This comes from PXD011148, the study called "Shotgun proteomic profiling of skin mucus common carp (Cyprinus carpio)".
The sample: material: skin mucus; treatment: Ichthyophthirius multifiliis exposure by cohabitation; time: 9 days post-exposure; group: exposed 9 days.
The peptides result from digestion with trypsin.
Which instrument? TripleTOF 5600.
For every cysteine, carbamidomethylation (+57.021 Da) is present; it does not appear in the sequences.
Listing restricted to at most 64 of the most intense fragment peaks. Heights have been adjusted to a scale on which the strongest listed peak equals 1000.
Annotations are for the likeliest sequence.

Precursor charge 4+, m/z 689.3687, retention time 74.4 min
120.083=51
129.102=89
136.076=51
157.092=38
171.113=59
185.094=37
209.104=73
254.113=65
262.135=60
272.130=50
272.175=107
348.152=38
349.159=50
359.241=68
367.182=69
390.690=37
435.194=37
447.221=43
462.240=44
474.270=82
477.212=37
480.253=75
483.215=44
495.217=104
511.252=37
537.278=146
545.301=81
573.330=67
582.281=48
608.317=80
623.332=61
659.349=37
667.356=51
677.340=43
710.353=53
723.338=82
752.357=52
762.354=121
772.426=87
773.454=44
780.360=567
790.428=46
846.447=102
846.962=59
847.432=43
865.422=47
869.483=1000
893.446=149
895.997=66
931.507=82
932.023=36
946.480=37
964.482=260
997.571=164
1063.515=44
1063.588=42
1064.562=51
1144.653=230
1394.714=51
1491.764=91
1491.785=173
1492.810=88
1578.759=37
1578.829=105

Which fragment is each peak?
359.241 -> y3+ +ALR | 474.270 -> y4+ +D | 545.301 -> y5+ +A | 659.349 -> y6+ +N | 772.426 -> y7+ +I | 869.483 -> y8+ +P | 997.571 -> y9+ +K | 1144.653 -> y10+ +F | 1491.785 -> y13+ +PSY | 1578.829 -> y14+ +S | 846.447 -> y15++ +I | 895.997 -> y16++ +V | 931.507 -> y17++ +A | 209.104 -> b2+ +HA | 480.253 -> b5+ +ASI | 537.278 -> b6+ +G | 608.317 -> b7+ +A | 723.338 -> b8+ +D | 780.360 -> b9+ +G | 390.690 -> b9++ | 893.446 -> b10+ +I | 447.221 -> b10++ | 964.482 -> b11+ +A | 262.135 -> b3-H2O+ | 349.159 -> b4-H2O+ | 462.240 -> b5-H2O+ | 762.354 -> b9-H2O+ | 946.480 -> b11-H2O+ | 623.332 -> b14-H2O++ | 171.113 -> internal IG | 185.094 -> internal SP | 348.152 -> internal PSY | 511.252 -> internal PINAD | 120.083 -> imm. F | 136.076 -> imm. Y

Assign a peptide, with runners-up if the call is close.
HAASIGADGIAVISPSYFKPINADALR
Est. probability: 99%

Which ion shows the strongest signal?
That peak, m/z 869.483, is y8+: the last 8 residues (PINADALR), charge 1+.

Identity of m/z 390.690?
m/z 390.690 represents b9++, namely the first 9 residues (HAASIGADG), charge 2+.